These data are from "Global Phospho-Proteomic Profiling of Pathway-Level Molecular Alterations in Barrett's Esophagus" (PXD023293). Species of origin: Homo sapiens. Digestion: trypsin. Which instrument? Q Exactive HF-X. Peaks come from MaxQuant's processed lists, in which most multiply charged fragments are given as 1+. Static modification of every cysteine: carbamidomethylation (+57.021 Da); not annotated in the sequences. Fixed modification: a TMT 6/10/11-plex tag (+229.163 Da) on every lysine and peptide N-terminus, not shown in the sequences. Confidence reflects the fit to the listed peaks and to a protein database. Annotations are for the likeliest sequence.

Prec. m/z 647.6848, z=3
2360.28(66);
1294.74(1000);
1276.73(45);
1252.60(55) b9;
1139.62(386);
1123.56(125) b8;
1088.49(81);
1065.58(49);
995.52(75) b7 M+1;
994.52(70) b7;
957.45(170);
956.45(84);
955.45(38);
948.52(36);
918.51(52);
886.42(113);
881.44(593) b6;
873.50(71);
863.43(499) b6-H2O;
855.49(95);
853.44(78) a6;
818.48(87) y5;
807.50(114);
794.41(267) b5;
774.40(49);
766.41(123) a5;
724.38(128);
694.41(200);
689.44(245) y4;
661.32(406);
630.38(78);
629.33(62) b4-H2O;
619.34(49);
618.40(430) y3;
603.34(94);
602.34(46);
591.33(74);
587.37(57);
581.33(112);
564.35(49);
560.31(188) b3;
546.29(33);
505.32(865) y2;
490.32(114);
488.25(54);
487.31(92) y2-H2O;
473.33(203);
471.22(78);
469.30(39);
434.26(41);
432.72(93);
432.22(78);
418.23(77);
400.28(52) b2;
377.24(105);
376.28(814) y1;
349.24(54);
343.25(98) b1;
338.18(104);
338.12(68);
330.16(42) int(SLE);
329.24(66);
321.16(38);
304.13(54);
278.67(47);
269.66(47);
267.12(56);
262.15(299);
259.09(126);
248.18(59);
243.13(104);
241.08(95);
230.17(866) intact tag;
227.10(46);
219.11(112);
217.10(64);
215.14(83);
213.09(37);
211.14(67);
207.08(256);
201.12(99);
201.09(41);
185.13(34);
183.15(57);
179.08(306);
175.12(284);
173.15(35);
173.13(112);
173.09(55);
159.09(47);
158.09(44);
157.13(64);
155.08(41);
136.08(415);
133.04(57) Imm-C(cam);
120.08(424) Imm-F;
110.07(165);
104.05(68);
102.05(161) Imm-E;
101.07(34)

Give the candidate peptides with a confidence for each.
LGCSFSLEEALEK (confident, 99%)

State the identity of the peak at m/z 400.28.
The ion observed at m/z 400.28 is b2. It represents the first 2 residues (LG), charge 1+.

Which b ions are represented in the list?
b1, b2, b3, b5, b6, b7, b8 and b9.